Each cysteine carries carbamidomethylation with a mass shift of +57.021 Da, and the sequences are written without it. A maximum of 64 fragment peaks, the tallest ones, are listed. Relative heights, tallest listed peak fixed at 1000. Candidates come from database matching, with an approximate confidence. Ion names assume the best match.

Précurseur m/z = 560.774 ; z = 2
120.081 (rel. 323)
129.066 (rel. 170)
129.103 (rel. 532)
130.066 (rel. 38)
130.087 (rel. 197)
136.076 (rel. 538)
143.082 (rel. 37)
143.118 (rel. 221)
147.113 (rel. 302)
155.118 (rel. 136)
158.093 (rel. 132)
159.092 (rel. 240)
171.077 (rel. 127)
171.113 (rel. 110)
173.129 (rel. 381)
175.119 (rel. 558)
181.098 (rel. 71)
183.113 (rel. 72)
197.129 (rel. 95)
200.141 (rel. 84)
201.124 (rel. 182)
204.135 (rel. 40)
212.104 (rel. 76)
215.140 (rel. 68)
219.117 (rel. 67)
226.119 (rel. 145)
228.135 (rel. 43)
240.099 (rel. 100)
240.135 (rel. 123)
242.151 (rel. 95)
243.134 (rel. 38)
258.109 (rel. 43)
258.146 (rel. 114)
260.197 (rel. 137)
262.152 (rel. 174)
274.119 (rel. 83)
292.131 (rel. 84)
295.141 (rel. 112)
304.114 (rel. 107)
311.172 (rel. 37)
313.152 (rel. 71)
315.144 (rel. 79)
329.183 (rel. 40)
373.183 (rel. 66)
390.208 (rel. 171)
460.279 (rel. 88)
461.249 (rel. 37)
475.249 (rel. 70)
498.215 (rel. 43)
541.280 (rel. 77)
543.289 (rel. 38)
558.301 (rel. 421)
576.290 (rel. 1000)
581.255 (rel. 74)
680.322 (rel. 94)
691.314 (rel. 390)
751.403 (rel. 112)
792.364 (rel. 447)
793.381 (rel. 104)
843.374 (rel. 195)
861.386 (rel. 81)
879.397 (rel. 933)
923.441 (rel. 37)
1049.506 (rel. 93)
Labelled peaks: 175.119 (y1 +R); 262.152 (y2 +S); 390.208 (y3 +Q); 576.290 (y4 +W); 691.314 (y5 +D); 792.364 (y6 +T); 879.397 (y7 +S); 1049.506 (y9 +GL); 129.066 (b2 +AG); 242.151 (b3 +L); 329.183 (b4 +S); 158.093 (y1-NH3); 373.183 (y3-NH3); 861.386 (y7-H2O); 311.172 (b4-H2O); 143.118 (int. GL-CO); 171.113 (int. GL); 173.129 (int. LS-CO); 183.113 (int. LS-H2O); 201.124 (int. LS); 240.135 (int. GLS-H2O); 258.146 (int. GLS); 304.114 (int. STD); 315.144 (int. WQ); 159.092 (Imm-W)
Putative peptide: AGLSTDWQSR
Estimated confidence: very strong, 99%
Could also be: none
Backbone bonds with an ion: 9 of 9
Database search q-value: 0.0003
Protein match: DUF4198 domain-containing protein (TDE_2061, Q73L05)
Species: Treponema denticola
Measured neutral mass: 1119.533 Da

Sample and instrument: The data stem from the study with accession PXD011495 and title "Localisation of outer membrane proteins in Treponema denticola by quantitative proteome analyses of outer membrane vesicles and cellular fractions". Sample: Treponema denticola ATCC 35405. Conditions of this sample: strain: ATCC 35405. Digestion enzyme: trypsin. Peptides were fragmented with HCD and the spectra were recorded on Q Exactive.